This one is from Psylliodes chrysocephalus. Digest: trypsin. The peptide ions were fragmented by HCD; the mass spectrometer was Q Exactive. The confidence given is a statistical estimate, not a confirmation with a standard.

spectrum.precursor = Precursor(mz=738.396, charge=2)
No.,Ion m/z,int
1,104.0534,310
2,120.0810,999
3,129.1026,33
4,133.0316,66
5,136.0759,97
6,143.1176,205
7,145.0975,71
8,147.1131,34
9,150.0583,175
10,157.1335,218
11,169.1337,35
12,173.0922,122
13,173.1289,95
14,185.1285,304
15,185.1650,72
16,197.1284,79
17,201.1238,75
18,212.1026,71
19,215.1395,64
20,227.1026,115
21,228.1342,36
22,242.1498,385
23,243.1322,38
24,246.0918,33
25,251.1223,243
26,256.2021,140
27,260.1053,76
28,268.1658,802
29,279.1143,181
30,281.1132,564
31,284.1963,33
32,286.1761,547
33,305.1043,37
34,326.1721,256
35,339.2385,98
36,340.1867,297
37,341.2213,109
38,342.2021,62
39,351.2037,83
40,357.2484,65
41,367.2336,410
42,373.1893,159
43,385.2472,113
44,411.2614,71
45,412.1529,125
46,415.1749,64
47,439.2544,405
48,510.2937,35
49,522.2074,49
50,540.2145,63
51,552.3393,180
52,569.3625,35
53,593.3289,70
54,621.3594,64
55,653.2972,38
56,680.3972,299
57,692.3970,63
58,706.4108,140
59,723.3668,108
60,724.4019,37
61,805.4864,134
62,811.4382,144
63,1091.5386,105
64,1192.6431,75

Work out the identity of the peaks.
281.1132 y2 +FD
412.1529 y3 +M
540.2145 y4 +Q
653.2972 y5 +L
1091.5386 y9
185.1285 b2 +AL
286.1761 b3 +T
385.2472 b4 +V
522.2074 y4-H2O
268.1658 b3-H2O
367.2336 b4-H2O
593.3289 b6-H2O
706.4108 b7-H2O
805.4864 b8-H2O
157.1335 a2
357.2484 a4
169.1337 internal-VP-CO
173.1289 internal-TV-CO
197.1284 internal-VP
201.1238 internal-TV
215.1395 internal-LT
227.1026 internal-PE
242.1498 internal-LQ
243.1322 internal-EL
251.1223 internal-MF-CO
260.1053 internal-QM
279.1143 internal-MF
326.1721 internal-VPE
340.1867 internal-PEL
341.2213 internal-VLQ
342.2021 internal-ELV
373.1893 internal-LQM
411.2614 internal-LTVP
439.2544 internal-VPEL
552.3393 internal-PELVL
680.3972 internal-PELVLQ
104.0534 Imm-M
120.0810 Imm-F

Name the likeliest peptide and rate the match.
ALTVPELVLQMFD
P(correct): 0.99

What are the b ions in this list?
b2, b3 and b4.

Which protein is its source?
Tubulin beta chain (PSYICH_LOCUS1934, A0A9P0G891), residues 283 to 295.